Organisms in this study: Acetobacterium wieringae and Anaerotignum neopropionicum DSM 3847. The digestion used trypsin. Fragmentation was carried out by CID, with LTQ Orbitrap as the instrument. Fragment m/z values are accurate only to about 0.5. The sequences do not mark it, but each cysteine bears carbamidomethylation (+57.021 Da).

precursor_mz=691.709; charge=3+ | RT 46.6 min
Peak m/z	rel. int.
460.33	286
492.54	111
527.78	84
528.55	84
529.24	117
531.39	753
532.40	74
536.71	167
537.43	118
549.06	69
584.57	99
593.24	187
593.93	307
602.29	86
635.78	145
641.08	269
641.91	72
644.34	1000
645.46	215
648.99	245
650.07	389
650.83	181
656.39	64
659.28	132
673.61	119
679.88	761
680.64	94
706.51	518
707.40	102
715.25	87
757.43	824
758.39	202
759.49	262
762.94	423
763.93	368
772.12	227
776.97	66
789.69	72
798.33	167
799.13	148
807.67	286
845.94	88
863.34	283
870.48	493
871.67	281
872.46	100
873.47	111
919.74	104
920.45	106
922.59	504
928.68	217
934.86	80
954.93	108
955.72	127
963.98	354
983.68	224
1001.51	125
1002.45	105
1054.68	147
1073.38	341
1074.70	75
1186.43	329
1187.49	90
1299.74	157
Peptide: QTSTEDDNKALLLLAELAK (99%)
Molecular formula: C89H153N23O33
Theoretical neutral mass: 2072.1001 Da
Cleavages seen: 12 of 18
Protein match: HAMP domain-containing protein (FXB42_02620, A0A5D0WW27)
Species: Acetobacterium wieringae
Stretches of unproven order: Q1-T2, S3-D6, N8-K9, E16-L17
Peak labels:
y4	460.33
y5	531.39
y6	644.34
y7	757.43
y8	870.48
y9	983.68
y9(2+)	492.54
y10	1054.68
y10(2+)	527.78
y12(2+)	648.99
y13(2+)	706.51
y17(2+)	922.59
b11(2+)	602.29
b12(2+)	659.28
b13(2+)	715.25
b14(2+)	772.12
b15(2+)	807.67
b17(2+)	928.68
b18(2+)	963.98
b5-18	529.24
b12-18(2+)	650.07
b14-18(2+)	762.94
y5 iso1	532.40
y6 iso1	645.46
y7 iso1	758.39
y8 iso1	871.67